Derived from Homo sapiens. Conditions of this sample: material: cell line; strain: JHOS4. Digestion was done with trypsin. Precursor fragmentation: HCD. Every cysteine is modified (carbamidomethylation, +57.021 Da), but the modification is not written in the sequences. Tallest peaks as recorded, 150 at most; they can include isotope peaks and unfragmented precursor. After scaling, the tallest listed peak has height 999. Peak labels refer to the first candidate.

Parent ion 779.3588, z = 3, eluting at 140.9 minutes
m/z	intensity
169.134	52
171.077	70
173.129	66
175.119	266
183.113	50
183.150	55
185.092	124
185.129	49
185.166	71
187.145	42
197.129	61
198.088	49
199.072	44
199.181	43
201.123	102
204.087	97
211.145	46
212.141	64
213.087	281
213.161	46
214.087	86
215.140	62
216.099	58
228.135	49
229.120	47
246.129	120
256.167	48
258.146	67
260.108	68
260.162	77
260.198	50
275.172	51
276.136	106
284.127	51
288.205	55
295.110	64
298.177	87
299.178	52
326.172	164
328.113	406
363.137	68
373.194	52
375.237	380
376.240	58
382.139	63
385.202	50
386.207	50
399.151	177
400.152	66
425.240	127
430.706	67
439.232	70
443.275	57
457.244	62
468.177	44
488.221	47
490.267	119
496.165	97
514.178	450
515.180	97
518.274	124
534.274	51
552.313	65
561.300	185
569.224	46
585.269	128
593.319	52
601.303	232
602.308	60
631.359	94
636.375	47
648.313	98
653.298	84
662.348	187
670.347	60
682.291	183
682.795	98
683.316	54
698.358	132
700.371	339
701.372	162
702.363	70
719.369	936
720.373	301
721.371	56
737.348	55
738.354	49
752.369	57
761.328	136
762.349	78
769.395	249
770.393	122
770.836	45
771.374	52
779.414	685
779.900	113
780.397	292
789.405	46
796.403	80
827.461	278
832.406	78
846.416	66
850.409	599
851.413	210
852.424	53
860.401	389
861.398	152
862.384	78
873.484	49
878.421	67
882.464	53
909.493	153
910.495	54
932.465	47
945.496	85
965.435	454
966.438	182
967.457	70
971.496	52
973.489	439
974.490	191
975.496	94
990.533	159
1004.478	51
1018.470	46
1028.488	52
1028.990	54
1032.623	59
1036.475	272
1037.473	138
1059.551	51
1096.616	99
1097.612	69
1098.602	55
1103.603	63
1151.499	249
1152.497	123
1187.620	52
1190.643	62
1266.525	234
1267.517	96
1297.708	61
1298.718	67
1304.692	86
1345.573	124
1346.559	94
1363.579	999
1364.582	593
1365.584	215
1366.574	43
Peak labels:
int(SL-CO): 173.13
y1+: 175.12
int(SL-H2O): 183.11
int(IP-CO): 183.15
int(PD-CO): 185.09
int(IV-CO): 185.17
int(SL): 201.12
int(IP): 211.15
b2-CH4SO+: 212.14
int(PD): 213.09
int(IV): 213.16
int(DI): 229.12
int(VC): 260.11
b2+: 276.14
y2+: 288.21
int(PDI): 326.17
int(PDD): 328.11
b3+: 373.19
y3+: 375.24
y3+ isotope: 376.24
int(PDDA): 399.15
int(PDDA) isotope: 400.15
int(PDIV): 425.24
b7++: 430.71
b4+: 488.22
y4+: 490.27
int(PDDAD): 514.18
int(PDDAD) isotope: 515.18
y5+: 561.30
int(PDIVC): 585.27
b5+: 601.30
b5+ isotope: 602.31
b6-CH4SO+: 636.38
y6+: 662.35
y13++: 682.29
y13++ isotope: 682.80
int(PDIVCI): 698.36
b6+: 700.37
b6+ isotope: 701.37
y7+: 719.37
y7+ isotope: 720.37
y7+ 2nd isotope: 721.37
b7-CH4SO+: 796.40
y8-H2O+: 832.41
y8+: 850.41
y8+ isotope: 851.41
y8+ 2nd isotope: 852.42
b7+: 860.40
b7+ isotope: 861.40
b8-CH4SO+: 909.49
b8-CH4SO+ isotope: 910.50
a8+: 945.50
y9+: 965.44
y9+ isotope: 966.44
b8+: 973.49
b8+ isotope: 974.49
b8+ 2nd isotope: 975.50
y10-H2O+: 1018.47
y10+: 1036.48
y10+ isotope: 1037.47
y11+: 1151.50
y11+ isotope: 1152.50
y12+: 1266.53
y12+ isotope: 1267.52
y13-H2O+: 1345.57
y13-NH3+: 1346.56
y13+: 1363.58
y13+ isotope: 1364.58
y13+ 2nd isotope: 1365.58
Assignment: M(+15.99)KPDIVCIPDDADMGTADSLR, confident
Modifications: oxidation on M1
Error: +2.2 ppm
From protein: Translation initiation factor eIF2B subunit gamma (EIF2B3, Q9NR50)
Residues: 71-91
Protein's organism: Homo sapiens
Precursor neutral mass: 2335.055 Da
Order not fixed by the main ion series: M1-K2